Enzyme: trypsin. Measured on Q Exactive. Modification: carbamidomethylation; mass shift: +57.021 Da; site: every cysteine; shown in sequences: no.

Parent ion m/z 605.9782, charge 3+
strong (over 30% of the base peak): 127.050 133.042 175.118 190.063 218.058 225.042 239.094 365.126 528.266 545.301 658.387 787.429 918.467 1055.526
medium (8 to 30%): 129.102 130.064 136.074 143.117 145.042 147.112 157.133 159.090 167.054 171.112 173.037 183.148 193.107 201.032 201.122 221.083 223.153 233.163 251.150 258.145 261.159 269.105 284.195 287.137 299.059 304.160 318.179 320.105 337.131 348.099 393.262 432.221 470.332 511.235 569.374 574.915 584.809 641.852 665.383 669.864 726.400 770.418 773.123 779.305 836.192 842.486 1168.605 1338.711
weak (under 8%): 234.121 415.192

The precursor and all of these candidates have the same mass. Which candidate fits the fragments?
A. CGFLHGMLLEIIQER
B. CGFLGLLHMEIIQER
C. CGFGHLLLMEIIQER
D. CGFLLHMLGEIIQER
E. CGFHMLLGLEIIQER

The answer is B.

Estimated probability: 99%
Fragment matches: 133.04 = a1 | 143.12 = int(LG-CO) | 171.11 = int(LG) | 175.12 = y1 | 190.06 = a2 | 218.06 = b2 | 223.15 = int(LH-CO) | 233.16 = int(FL-CO) | 251.15 = int(LH) | 261.16 = int(FL) | 269.11 = int(HM) | 284.20 = int(LGL) | 287.14 = y2-NH3 | 304.16 = y2 | 318.18 = int(GFL) | 337.13 = a3 | 365.13 = b3 | 415.19 = y3-NH3 | 432.22 = y3 | 528.27 = y8++ | 545.30 = y4 | 584.81 = y9++ | 658.39 = y5 | 669.86 = y11++ | 726.40 = y12++ | 787.43 = y6 | 918.47 = y7 | 1055.53 = y8 | 1168.61 = y9 | 1338.71 = y11